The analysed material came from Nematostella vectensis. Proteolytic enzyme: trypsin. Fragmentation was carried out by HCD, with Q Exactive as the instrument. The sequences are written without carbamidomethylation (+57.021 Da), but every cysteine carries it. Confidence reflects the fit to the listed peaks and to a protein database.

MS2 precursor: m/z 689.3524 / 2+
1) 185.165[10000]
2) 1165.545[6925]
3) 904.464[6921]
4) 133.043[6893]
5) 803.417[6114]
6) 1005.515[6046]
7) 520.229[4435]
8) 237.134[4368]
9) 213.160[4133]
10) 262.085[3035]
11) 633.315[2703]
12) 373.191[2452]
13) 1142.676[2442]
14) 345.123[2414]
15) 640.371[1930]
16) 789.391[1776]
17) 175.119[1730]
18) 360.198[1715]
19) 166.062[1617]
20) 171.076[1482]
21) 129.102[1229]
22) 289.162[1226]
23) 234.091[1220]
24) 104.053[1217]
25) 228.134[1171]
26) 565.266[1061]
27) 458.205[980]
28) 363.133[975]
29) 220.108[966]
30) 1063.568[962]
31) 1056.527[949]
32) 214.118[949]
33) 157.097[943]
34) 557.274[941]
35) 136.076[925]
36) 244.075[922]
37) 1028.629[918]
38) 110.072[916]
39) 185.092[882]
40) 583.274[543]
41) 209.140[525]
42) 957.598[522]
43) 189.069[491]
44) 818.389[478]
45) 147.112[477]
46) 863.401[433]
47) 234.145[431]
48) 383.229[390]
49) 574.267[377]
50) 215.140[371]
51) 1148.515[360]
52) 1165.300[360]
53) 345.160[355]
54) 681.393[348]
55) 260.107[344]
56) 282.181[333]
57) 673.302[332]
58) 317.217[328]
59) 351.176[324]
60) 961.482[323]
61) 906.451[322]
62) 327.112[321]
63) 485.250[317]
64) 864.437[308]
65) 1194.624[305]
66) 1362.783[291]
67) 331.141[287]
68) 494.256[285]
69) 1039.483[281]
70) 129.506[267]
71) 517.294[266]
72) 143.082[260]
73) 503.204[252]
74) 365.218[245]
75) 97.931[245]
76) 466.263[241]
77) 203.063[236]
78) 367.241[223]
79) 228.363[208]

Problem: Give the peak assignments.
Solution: 175.119 = y1, 289.162 = y2, 360.198 = y3, 520.229 = y4, 633.315 = y5, 803.417 = y7, 904.464 = y8, 1005.515 = y9, 1165.545 = y10, 583.274 = y10^2, 213.160 = b2, 373.191 = b3, 503.204 = y4-NH3, 673.302 = y6-NH3, 494.256 = y9-H2O^2, 1148.515 = y10-NH3, 574.267 = y10-H2O^2, 557.274 = b5-H2O, 185.165 = a2, 215.140 = int. TL, 234.091 = int. CT-CO, 244.075 = int. CT-H2O, 260.107 = int. VC, 262.085 = int. CT, 331.141 = int. GLC, 345.123 = int. CTT-H2O, 345.160 = int. LCA, 363.133 = int. CTT, 133.043 = immonium C(cam)

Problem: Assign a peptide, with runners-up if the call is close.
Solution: LVCTTLGLCANR (0.99)

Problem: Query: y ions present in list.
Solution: y1, y2, y3, y4, y5, y7, y8, y9 and y10.

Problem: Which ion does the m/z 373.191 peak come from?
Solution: m/z 373.191 is identified as b3, representing the first 3 residues (LVC), charge 1+.

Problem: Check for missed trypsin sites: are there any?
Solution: None.